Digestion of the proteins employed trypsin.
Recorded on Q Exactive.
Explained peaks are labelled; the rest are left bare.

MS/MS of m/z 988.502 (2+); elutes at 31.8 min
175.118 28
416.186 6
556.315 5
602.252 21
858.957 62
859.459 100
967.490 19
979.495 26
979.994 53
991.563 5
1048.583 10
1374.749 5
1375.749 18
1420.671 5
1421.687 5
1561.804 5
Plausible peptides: no confident match